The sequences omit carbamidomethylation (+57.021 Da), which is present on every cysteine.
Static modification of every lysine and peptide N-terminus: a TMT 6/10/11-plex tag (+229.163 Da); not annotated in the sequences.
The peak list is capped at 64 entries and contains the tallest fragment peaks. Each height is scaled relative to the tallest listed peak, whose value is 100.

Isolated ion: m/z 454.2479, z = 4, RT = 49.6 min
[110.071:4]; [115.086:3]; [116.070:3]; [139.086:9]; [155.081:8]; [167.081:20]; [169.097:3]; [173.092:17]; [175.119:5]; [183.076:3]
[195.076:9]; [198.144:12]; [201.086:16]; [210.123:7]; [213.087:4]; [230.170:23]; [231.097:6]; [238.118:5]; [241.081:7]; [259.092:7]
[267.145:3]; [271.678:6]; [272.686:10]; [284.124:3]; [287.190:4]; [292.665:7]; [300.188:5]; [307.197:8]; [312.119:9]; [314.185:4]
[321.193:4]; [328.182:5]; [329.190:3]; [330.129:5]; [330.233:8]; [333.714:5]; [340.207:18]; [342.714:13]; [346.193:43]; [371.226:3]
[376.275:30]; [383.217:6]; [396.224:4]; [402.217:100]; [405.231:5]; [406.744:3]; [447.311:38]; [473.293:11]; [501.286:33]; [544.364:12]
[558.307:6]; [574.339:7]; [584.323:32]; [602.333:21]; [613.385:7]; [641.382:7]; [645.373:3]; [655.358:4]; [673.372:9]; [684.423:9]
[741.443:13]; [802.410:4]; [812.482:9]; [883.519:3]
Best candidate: GDVTAEEAAGAS(-h2o)PAK
Estimated probability: 90%
PTMs: dehydration on S12; Chemical formula: C72[13C]8H130N18[15N]2O27; Mass error: +0.1 ppm; Backbone bonds with an ion: 14 of 14; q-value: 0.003; Observed mass: 1812.962 Da; Order not fixed by the main ion series: none
Ions assigned:
[110.071:4] = ?; [115.086:3] = ?; [116.070:3] = ?; [139.086:9] = int(S(-h2o)P-CO); [155.081:8] = int(TA-H2O); [167.081:20] = int(S(-h2o)P); [169.097:3] = int(PA); [173.092:17] = int(TA); [175.119:5] = ?; [183.076:3] = int(AE-H2O)
[195.076:9] = ?; [198.144:12] = ?; [201.086:16] = int(AE); [210.123:7] = ?; [213.087:4] = ?; [230.170:23] = whole tag; [231.097:6] = int(EE-CO); [238.118:5] = int(AS(-h2o)P); [241.081:7] = int(EE-H2O); [259.092:7] = int(EE)
[267.145:3] = ?; [271.678:6] = ?; [272.686:10] = y3^2; [284.124:3] = ?; [287.190:4] = b1; [292.665:7] = ?; [300.188:5] = ?; [307.197:8] = y4^2; [312.119:9] = int(AEE-H2O); [314.185:4] = ?
[321.193:4] = ?; [328.182:5] = ?; [329.190:3] = ?; [330.129:5] = int(AEE); [330.233:8] = ?; [333.714:5] = y5-H2O^2; [340.207:18] = ?; [342.714:13] = y5^2; [346.193:43] = ?; [371.226:3] = y6^2
[376.275:30] = y1; [383.217:6] = ?; [396.224:4] = ?; [402.217:100] = b2; [405.231:5] = ?; [406.744:3] = y7^2; [447.311:38] = y2; [473.293:11] = a3; [501.286:33] = b3; [544.364:12] = y3
[558.307:6] = ?; [574.339:7] = a4; [584.323:32] = b4-H2O; [602.333:21] = b4; [613.385:7] = y4; [641.382:7] = ?; [645.373:3] = a5; [655.358:4] = b5-H2O; [673.372:9] = b5; [684.423:9] = y5
[741.443:13] = y6; [802.410:4] = b6; [812.482:9] = y7; [883.519:3] = y8

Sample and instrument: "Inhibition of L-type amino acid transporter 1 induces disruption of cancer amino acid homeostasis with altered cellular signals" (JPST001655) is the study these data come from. Sample source (organism): Homo sapiens. Sample conditions: material: biliary tract cancer cells; strain: KKU-100; time: 30 min; extract: Fe(III)-IMAC phosphopeptide enrichment. The proteins had been digested by trypsin. The mass spectrometer used for acquisition was Q Exactive.